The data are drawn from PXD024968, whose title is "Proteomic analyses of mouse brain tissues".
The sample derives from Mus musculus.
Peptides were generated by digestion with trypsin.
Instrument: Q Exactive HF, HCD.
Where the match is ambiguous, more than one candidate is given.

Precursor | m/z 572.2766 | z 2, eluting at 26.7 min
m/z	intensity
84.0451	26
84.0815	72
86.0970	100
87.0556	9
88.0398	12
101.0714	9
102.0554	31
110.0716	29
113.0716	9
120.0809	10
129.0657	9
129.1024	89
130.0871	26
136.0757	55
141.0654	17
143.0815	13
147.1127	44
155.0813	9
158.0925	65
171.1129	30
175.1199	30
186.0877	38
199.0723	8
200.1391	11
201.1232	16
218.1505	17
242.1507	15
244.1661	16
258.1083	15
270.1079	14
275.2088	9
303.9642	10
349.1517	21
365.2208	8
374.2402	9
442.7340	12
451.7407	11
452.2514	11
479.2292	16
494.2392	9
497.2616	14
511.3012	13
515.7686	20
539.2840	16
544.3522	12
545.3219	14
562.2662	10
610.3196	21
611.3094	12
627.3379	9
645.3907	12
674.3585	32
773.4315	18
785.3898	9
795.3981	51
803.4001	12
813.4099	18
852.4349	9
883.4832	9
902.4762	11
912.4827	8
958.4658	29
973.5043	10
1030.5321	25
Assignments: 84.0451 -> imm(Q-NH3) | 84.0815 -> imm(K-NH3) | 87.0556 -> a(1) | 101.0714 -> imm(Q) | 120.0809 -> imm(F) | 129.1024 -> y(1)-H2O | 130.0871 -> y(1)-NH3 | 136.0757 -> imm(Y) | 147.1127 -> y(1) | 158.0925 -> a(2) | 186.0877 -> b(2) | 200.1391 -> y(2)-H2O | 201.1232 -> y(2)-NH3 | 218.1505 -> y(2) | 349.1517 -> b(3) | 365.2208 -> y(3) | 452.2514 -> y(4) | 539.2840 -> y(5) | 610.3196 -> y(6) | 795.3981 -> y(8) | 958.4658 -> y(9)
First choice: NAYGQASSFAK
P(correct): 99%
Close rivals: none
Mods: none
Elemental formula: C50H74N14O17
Calculated monoisotopic mass: 1142.5356 Da
Precursor error: +2.6 ppm
Matched intensity: 47%
Bonds covered: 8 of 10
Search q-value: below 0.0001
Source protein: Myomesin-3 (Myom3, A2ABU4)
Location: 234-244
Taxon: Mus musculus
Order taken from the database: N1-A2, G4-Q5
Probable co-eluting peptide: IGAEVYHNLK, 2+, precursor 572.31. Ions: 171.1129 -> b(2) | 242.1507 -> b(3) | 374.2402 -> y(3) | 511.3012 -> y(4) | 773.4315 -> y(6) | 902.4762 -> y(7) | 1030.5321 -> y(9)